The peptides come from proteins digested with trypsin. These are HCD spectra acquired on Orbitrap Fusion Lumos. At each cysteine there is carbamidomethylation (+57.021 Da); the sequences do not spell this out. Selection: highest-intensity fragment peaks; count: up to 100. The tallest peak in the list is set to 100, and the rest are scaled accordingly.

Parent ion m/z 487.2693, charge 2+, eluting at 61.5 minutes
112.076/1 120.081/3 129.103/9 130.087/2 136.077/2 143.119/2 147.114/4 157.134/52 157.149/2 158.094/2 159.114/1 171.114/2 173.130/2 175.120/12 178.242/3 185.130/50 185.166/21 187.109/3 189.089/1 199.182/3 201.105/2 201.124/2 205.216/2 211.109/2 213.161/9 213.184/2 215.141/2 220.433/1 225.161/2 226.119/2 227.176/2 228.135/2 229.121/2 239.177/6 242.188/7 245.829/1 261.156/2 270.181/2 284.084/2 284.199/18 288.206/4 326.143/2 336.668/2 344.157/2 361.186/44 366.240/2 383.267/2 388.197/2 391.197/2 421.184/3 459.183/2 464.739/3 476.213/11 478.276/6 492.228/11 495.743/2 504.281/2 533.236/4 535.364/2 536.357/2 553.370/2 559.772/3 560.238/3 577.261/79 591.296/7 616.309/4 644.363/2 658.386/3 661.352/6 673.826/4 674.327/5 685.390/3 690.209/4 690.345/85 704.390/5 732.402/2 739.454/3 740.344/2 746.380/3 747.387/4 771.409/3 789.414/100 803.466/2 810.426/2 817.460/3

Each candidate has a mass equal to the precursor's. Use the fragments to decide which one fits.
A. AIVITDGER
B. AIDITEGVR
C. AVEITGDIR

Option: A; peptide: AIVITDGER.

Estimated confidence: 0.99
Ions assigned:
  157.13 a2
  158.09 y1-NH3
  175.12 y1
  185.13 b2
  185.17 internal IV-CO
  213.16 internal IV
  215.14 internal IT
  284.20 b3
  336.67 y6-H2O++
  344.16 y3-NH3
  361.19 y3
  459.18 y4-NH3
  476.21 y4
  560.24 y5-NH3
  577.26 y5
  690.35 y6
  771.41 y7-H2O
  789.41 y7